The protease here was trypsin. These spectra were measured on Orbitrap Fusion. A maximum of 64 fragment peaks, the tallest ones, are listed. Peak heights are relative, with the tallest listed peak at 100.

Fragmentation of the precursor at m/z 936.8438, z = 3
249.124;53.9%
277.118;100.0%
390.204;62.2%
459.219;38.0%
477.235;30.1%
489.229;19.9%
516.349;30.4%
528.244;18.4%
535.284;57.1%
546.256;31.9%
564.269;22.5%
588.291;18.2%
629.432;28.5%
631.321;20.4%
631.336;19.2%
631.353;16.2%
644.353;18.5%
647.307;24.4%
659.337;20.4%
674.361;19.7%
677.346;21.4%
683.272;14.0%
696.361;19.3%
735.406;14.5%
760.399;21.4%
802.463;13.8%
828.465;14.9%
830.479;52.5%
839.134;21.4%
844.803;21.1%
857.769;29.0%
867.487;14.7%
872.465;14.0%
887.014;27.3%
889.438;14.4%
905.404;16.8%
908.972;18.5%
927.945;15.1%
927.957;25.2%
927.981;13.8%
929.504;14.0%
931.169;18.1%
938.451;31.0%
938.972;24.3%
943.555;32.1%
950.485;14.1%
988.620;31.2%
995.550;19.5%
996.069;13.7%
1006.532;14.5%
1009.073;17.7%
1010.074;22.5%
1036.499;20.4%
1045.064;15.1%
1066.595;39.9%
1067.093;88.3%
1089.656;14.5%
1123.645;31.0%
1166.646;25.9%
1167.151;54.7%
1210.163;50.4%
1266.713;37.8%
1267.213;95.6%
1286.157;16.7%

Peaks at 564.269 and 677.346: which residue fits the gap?
That is a gap of 113.077, so it matches leucine or isoleucine (L/I) (residue mass 113.084).

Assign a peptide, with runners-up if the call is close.
FEISSLDMIIGIAASGNTPYVLGALKK
How sure: confident, 99%

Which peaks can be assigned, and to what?
  516.349 y5
  629.432 y6
  988.620 y9
  1089.656 y10
  830.479 y17++
  887.014 y18++
  943.555 y19++
  1009.073 y20++
  1066.595 y21++
  1166.646 y23++
  1210.163 y24++
  1266.713 y25++
  844.803 y25+++
  277.118 b2
  390.204 b3
  477.235 b4
  564.269 b5
  677.346 b6
  1036.499 b9
  459.219 b4-H2O
  546.256 b5-H2O
  659.337 b6-H2O
  905.404 b8-H2O
  249.124 a2
  931.169 prec-NH3+++
  1067.093 y21++ isotope
  1167.151 y23++ isotope
  1267.213 y25++ isotope